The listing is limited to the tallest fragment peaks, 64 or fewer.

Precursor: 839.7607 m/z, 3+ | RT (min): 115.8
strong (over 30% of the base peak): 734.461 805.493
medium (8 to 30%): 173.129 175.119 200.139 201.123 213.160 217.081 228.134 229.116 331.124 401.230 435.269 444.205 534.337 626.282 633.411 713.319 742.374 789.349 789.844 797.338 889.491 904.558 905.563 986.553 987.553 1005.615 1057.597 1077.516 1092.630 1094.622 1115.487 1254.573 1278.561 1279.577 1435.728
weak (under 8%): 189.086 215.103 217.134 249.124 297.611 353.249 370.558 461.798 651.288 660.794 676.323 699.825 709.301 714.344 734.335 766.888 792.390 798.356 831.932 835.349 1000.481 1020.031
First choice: SENLGQGDKADYFSTVATVVFLR
Assignment confidence: 0.90
Explained intensity: 56%
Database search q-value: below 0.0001
Protein match: Replication protein A subunit (Rpa1, A0A8C2LNG9)
Residues: 455-477
Taxon: Cricetulus griseus
Neutral mass: 2516.260 Da
Fragment ions:
| m/z | ion |
|---|---|
| 173.129 | int. TV-CO |
| 175.119 | y(1) |
| 189.086 | a(2) |
| 200.139 | int. KA |
| 201.123 | int. TV |
| 217.081 | b(2) |
| 228.134 | int. NL |
| 331.124 | b(3) |
| 435.269 | y(3) |
| 444.205 | b(4) |
| 534.337 | y(4) |
| 633.411 | y(5) |
| 713.319 | b(13)²⁺ |
| 734.461 | y(6) |
| 798.356 | b(15)-H2O²⁺ |
| 805.493 | y(7) |
| 904.558 | y(8) |
| 1000.481 | b(10) |
| 1005.615 | y(9) |
| 1092.630 | y(10) |
| 1115.487 | b(11) |
| 1278.561 | b(12) |

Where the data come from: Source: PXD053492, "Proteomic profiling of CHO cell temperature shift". The specimen is from Cricetulus griseus. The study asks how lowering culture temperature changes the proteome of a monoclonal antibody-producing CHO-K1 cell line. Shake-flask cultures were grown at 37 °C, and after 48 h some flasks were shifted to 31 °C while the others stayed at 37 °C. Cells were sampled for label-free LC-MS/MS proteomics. The sample: strain: CHO-K1 (monoclonal antibody producing); material: cells; medium: SFM-II; treatment: temperature shift to 31 °C. The proteins underwent trypsin digestion. Spectra from Orbitrap Eclipse, fragmentation method HCD.